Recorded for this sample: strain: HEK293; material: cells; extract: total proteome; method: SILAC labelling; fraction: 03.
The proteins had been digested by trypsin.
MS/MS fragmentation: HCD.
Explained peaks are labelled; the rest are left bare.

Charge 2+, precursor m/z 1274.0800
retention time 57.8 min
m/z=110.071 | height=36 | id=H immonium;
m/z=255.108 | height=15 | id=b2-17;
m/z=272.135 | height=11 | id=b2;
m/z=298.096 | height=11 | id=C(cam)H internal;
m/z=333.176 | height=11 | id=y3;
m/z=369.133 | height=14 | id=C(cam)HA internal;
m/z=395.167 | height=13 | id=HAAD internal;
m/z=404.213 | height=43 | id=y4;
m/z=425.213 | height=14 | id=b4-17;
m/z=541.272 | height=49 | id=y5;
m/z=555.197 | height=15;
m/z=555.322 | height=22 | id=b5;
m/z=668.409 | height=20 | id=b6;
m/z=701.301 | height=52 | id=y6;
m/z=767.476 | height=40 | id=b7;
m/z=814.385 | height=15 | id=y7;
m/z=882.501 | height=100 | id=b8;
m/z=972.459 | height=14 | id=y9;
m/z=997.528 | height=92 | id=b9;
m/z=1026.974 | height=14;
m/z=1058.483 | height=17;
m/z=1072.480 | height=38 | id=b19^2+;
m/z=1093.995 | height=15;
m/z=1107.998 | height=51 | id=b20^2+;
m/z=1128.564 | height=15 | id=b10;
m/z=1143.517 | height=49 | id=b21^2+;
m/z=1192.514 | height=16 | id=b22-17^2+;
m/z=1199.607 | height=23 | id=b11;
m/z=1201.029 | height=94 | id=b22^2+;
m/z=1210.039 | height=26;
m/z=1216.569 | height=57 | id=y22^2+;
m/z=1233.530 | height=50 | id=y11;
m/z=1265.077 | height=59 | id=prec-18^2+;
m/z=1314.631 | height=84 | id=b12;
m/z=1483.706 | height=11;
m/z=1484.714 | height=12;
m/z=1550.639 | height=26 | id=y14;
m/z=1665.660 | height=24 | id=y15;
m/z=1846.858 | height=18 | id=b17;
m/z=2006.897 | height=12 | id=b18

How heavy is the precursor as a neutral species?
2546.145 Da, the result of (m/z minus 1.00728) times 2.

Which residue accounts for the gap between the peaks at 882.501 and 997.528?
The separation is 115.027, consistent with aspartate (D) at residue mass 115.027.

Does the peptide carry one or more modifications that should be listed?
Yes, the peptide has carbamidomethylation on C14 and carbamidomethylation on C18.

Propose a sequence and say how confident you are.
#1 DRVAILVDDMADTC(cam)GTIC(cam)HAADK: 0.99

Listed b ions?
b2, b5, b6, b7, b8, b9, b10, b11, b12, b17, b18, b19, b20, b21 and b22.

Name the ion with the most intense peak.
The signal at m/z 882.501 corresponds to b8, namely the first 8 residues (DRVAILVD), charge 1+.

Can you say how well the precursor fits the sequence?
Calculated m/z: 1274.0854; error: -4.3 ppm.